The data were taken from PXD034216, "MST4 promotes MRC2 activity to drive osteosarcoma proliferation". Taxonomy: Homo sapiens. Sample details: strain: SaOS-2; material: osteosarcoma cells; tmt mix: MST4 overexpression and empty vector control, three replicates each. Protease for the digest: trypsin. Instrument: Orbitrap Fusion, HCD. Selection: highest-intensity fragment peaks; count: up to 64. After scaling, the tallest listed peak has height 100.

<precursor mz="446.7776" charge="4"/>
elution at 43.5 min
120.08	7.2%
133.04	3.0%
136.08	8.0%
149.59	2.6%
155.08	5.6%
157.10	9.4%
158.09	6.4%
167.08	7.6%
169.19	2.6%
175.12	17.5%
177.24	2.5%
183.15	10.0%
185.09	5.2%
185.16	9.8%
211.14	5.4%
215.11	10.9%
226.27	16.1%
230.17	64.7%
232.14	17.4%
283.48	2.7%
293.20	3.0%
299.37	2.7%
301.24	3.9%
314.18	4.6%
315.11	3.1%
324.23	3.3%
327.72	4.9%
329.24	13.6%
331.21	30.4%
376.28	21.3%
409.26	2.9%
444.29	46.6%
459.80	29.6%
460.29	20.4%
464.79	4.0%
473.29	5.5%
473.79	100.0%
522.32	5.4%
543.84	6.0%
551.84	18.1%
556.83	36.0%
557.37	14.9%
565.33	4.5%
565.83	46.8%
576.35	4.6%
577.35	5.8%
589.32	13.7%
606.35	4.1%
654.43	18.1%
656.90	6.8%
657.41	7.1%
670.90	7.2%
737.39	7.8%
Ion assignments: 175.12 y1; 232.14 y2; 331.21 y3; 444.29 y4; 654.43 y6; 327.72 y6++; 329.24 b1; 589.32 b3; 473.79 b4++; 522.32 b5++; 565.83 b6++; 670.90 b8++; 158.09 y1-NH3; 215.11 y2-NH3; 314.18 y3-NH3; 464.79 b4-H2O++; 556.83 b6-H2O++; 301.24 a1; 157.10 internal VG; 167.08 internal PS-H2O; 183.15 internal PL-CO; 185.09 internal PS; 211.14 internal PL; 324.23 internal PLL; 230.17 whole tag
Best match: [TMT6plex]-VMEK[TMT6plex]PSPLLVGR
P(correct): 99%
Formula: C75[13C]8H144N18[15N]2O20S | Backbone bonds with an ion: 9 of 11 | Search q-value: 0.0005 | Precursor neutral mass: 1783.081 Da